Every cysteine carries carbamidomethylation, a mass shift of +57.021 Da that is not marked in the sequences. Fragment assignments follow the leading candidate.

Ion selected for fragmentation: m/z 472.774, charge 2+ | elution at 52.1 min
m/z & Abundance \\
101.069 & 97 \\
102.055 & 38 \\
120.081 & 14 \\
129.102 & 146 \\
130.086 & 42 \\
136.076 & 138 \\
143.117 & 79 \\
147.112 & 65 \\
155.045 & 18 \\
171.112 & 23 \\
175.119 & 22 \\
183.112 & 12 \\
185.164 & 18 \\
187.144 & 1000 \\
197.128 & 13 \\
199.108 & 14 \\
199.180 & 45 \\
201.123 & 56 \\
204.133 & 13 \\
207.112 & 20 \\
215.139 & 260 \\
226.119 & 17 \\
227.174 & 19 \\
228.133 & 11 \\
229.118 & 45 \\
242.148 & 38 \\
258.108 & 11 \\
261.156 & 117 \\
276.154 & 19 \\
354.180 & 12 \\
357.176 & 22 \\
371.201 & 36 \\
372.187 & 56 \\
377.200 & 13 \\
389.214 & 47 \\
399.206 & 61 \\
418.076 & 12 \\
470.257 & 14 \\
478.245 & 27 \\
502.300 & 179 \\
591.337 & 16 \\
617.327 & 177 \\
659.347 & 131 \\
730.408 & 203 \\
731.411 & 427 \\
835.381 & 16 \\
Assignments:
y1+ +K 147.112
y2+ +N 261.156
y3+ +Q 389.214
y4+ +I 502.300
y5+ +D 617.327
y6+ +L 730.408
b2+ +TL 215.139
y1-H2O+ 129.102
y1-NH3+ 130.086
y3-H2O+ 371.201
y3-NH3+ 372.187
b2-H2O+ 197.128
a2+ 187.144
int(LL-CO) 199.180
int(LD-CO) 201.123
int(LL) 227.174
int(LD) 229.118
int(IQ) 242.148
int(DIQ) 357.176
int(LDIQ) 470.257
immonium Q 101.069
Best candidate: TLLDIQNK
Probability: 0.99
Elemental formula: C41H73N11O14; Share of listed intensity explained: 69%; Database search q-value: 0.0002; Source protein: AT05261p (CG31652, Q58CJ1); Measured neutral mass: 943.533 Da; Stretches of unproven order: T1-L2

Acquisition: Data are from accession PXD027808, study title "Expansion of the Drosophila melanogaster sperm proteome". The sample was obtained from Drosophila melanogaster. Recorded for this sample: strain: w1118; material: sperm from seminal vesicles; time: 7 days old; medium: cornmeal medium. The digest was prepared with trypsin. Instrument | Q Exactive.